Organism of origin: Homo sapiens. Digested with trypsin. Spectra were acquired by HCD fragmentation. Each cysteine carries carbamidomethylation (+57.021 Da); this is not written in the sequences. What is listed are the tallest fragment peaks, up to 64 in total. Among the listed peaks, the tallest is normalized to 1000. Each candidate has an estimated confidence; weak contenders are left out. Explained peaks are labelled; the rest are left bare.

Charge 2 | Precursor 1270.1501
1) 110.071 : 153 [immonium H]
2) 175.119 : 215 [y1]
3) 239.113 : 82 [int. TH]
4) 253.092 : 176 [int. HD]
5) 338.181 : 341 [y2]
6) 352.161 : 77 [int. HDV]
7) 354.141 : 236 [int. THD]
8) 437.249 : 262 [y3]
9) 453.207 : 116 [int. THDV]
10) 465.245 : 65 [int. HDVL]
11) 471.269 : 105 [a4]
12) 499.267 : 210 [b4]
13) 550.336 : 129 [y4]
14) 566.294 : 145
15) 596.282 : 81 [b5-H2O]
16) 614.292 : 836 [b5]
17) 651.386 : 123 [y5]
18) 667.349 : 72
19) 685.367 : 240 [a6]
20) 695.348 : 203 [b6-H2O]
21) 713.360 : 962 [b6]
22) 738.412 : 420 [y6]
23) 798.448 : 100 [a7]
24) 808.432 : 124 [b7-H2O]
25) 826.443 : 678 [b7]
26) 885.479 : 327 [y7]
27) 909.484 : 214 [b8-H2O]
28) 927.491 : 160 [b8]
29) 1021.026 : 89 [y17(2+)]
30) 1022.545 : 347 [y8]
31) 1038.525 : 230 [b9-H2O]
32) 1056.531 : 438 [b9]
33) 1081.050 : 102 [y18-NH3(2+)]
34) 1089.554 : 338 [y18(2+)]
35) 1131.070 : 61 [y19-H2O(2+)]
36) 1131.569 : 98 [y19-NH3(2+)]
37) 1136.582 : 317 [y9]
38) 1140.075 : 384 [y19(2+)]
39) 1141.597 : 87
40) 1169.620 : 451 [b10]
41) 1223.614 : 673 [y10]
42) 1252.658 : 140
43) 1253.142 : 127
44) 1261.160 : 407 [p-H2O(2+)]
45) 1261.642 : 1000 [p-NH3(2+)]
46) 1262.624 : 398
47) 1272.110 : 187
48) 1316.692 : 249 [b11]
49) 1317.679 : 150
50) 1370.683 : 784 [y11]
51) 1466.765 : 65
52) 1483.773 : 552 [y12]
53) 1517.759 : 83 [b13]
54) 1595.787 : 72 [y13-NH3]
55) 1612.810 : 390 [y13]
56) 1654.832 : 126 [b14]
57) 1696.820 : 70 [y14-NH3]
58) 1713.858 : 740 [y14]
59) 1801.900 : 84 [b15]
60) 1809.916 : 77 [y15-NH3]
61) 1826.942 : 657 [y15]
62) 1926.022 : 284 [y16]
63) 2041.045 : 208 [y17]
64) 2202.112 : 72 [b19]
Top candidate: FLTHDVLTELFSNHFSTLVYR
Conf.: near certain, 99%
Precursor error: -2.0 ppm
Bonds covered: 19 of 20
Protein match: Transient receptor potential cation channel subfamily M member 8 (TRPM8, Q7Z2W7)
Location: 487-507
Measured neutral mass: 2538.286 Da
Order not shown by the fragments: F1-L2